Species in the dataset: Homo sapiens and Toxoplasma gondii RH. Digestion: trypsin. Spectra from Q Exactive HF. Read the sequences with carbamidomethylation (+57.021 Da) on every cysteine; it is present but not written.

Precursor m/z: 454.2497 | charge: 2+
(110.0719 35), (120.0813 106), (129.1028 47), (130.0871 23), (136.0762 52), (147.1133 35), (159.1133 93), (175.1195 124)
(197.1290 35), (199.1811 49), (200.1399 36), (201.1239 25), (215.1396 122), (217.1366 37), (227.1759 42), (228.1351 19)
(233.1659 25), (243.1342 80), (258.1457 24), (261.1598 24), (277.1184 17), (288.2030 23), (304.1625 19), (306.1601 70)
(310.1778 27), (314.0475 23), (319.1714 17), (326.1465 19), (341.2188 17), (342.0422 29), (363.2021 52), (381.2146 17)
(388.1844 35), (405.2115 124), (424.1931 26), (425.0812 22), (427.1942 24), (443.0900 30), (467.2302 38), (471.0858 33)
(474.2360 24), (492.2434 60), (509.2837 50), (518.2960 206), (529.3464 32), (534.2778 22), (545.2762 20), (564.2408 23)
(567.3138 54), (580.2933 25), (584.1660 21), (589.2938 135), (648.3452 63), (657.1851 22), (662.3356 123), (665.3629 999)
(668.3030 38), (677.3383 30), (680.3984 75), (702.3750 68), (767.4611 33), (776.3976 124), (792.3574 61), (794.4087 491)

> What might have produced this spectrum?
LEFLTER
Est. probability: 0.98

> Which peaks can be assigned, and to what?
y5 665.3629 | y6 794.4087 | y4 518.2960 | y3 405.2115 | y1 175.1195 | y6-18 776.3976 | a2 215.1396 | F immonium 120.0813 | b2 243.1342 | y5-17 648.3452 | y3-17 388.1844 | int FL-28 233.1659 | int FL 261.1598 | y2 304.1625 | int EF 277.1184